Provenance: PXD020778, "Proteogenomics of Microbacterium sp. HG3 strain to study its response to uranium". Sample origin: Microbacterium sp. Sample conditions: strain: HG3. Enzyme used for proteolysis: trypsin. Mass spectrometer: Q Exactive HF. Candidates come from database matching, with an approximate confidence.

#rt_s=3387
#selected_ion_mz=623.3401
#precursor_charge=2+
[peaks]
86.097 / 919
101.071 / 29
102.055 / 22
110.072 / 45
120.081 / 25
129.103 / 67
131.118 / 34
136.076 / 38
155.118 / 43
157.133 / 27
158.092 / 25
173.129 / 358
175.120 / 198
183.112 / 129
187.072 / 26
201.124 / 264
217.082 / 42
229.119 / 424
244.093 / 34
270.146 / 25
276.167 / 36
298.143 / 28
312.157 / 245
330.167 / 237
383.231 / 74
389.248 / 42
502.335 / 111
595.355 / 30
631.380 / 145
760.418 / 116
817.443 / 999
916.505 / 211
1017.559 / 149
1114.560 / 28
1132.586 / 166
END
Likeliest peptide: IDTVGEEILTR [confident, 99%]
Modifications: none | Theoretical neutral mass: 1244.6612 Da | Bonds covered: 10 of 10 | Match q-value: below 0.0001 | Measured neutral mass: 1244.666 Da
Explained peaks: 817.44 -> y7, 86.10 -> immonium L/I, 229.12 -> b2, 201.12 -> a2, 312.16 -> b3-H2O, 330.17 -> b3, 916.51 -> y8, 175.12 -> y1, 1132.59 -> y10, 1017.56 -> y9, 631.38 -> y5, 760.42 -> y6, 502.34 -> y4, 217.08 -> internal-DT, 389.25 -> y3, 276.17 -> y2, 187.07 -> internal-GE, 158.09 -> y1-NH3, 102.06 -> immonium E